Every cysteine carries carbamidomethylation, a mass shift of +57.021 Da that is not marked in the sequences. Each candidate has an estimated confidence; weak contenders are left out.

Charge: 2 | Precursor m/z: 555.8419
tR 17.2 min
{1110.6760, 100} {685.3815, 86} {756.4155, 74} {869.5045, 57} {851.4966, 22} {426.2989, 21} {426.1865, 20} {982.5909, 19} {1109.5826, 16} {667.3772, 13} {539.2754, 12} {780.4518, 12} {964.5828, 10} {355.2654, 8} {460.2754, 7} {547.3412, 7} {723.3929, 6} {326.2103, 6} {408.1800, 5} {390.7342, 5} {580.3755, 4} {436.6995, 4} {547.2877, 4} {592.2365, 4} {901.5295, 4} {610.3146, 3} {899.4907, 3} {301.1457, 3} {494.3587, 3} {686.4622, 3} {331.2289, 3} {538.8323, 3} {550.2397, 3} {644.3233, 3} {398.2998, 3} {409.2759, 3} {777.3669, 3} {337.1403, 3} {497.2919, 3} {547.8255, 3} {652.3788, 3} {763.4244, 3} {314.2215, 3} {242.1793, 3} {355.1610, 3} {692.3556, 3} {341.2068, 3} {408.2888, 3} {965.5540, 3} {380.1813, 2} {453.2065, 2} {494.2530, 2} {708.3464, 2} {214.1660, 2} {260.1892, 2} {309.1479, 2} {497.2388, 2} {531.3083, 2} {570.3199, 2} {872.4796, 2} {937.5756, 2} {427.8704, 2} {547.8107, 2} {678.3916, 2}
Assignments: y3+ = 331.2289, y4+ = 460.2754, y5+ = 531.3083, y7+ = 685.3815, y8+ = 756.4155, y9+ = 869.5045, y10+ = 982.5909, b2+ = 242.1793, b3+ = 355.2654, b4+ = 426.2989, b6+ = 580.3755, b7++ = 326.2103, b8+ = 780.4518, b8++ = 390.7342, b9+ = 851.4966, b10+ = 964.5828, y6-H2O+ = 570.3199, y7-H2O+ = 667.3772, y10-NH3+ = 965.5540, b4-H2O+ = 408.2888, b4-NH3+ = 409.2759, b8-NH3+ = 763.4244, prec-NH3++ = 547.3412, prec+ = 1110.6760, internal-PGAE = 355.1610, internal-PGAEAI = 539.2754
Ranked matches: {"KLLAPGAEAIK": "near certain"}
Formula: C51H91N13O14
Theoretical neutral mass: 1109.6808 Da
Precursor mass error: -10.4 ppm
Observed mass: 1109.669 Da

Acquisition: Proteins were cut into peptides with trypsin.